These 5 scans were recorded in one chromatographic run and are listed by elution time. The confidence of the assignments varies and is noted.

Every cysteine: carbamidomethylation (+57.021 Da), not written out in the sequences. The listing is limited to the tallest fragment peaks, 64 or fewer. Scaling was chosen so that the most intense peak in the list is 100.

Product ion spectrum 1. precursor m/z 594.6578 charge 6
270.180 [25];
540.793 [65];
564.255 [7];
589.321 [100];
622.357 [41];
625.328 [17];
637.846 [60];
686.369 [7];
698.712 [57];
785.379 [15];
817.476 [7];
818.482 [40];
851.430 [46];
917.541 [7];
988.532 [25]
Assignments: y9^2 540.793 | y10^2 589.321 | y11^2 637.846 | y12^2 686.369 | b5 625.328 | b7 851.430 | b19^3 698.712
Top hit: ERPLEPEPEVVKKPEPAPAPPPPPEPEVRPTR as its M+1 isotope
Certainty: 0.60

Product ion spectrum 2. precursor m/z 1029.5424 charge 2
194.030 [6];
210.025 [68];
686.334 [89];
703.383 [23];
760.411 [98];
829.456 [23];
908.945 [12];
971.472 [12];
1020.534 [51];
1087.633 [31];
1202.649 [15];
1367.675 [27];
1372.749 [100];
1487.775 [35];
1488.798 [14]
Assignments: y8 703.383 | y12 1087.633 | y13 1202.649 | y15 1372.749 | y16 1487.775 | y19^2 908.945 | b6 686.334 | b9 971.472 | precursor-18^2 1020.534
Top hit: KLAEEN(deam)GIDLATVAGTGKGGR
Certainty: 0.90
Intensity explained: 61% | Source protein: Dihydrolipoyllysine-residue succinyltransferase component of 2-oxoglutarate dehydrogenase complex (sucB, Q88FB0) | Protein positions: 115-135

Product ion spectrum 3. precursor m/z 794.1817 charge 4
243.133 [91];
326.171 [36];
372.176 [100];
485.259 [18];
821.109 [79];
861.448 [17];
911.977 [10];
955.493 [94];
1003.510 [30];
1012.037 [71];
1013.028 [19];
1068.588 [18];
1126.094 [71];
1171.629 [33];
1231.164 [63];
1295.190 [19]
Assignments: y15^2 861.448 | y16^2 911.977 | y17^2 955.493 | y18^2 1012.037 | y19^2 1068.588 | y20^2 1126.094 | y22^2 1231.164 | y22^3 821.109 | y24^2 1295.190 | b2 243.133 | b3 372.176 | b4 485.259 | internal-PID 326.171
Top hit: IEELVGAPIDIISTGPDRNETIVLRHPFA as its M+1 isotope
Certainty: 0.90
Intensity explained: 89% | Source protein: Adenylosuccinate synthetase (purA, Q88DD8) | Protein positions: 402-430

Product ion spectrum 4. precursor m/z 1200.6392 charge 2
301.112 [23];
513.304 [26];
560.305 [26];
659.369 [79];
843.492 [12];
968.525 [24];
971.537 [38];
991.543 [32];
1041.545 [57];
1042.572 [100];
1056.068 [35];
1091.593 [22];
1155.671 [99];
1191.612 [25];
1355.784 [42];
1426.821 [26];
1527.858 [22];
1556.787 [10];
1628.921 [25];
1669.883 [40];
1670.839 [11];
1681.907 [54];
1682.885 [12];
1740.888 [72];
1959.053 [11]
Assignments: y6 659.369 | y8 843.492 | y15 1681.907 | y19^2 1041.545 | b14 1556.787 | b15 1669.883 | b16 1740.888 | b18^2 991.543 | b19^2 1056.068 | b20^2 1091.593 | precursor-17^2 1191.612
Top hit: LGFPMATPELRDEVLAKLEAAQ as its M+1 isotope
Certainty: 0.90
Intensity explained: 47% | Source protein: Glycine--tRNA ligase alpha subunit (glyQ, Q88RR8) | Protein positions: 294-315

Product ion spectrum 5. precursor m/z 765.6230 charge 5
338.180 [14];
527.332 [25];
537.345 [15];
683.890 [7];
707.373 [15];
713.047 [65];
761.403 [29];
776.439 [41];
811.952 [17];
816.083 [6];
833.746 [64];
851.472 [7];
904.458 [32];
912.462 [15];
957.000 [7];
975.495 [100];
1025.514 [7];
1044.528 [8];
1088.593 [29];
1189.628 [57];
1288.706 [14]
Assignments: y5 527.332 | y13^2 683.890 | y15^2 776.439 | y16^2 811.952 | b3 338.180
Top hit: SLHPIILFIDEAHTLIGSGGQAGQNDAANLLKPALAR as its M+2 isotope
Certainty: 0.60

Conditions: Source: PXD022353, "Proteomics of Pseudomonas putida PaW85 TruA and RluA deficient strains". Organism: Pseudomonas putida KT2440. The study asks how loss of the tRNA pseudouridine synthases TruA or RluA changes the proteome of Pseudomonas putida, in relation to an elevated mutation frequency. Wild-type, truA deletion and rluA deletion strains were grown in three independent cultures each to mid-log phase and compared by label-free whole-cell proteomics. The sample: strain: PaW85 (KT2440 isogenic); material: whole cells; genotype: rluA deletion; medium: M9 glucose + casamino acids; time: mid-log phase. The peptides result from digestion with trypsin. What were the spectra measured on? LTQ Orbitrap XL.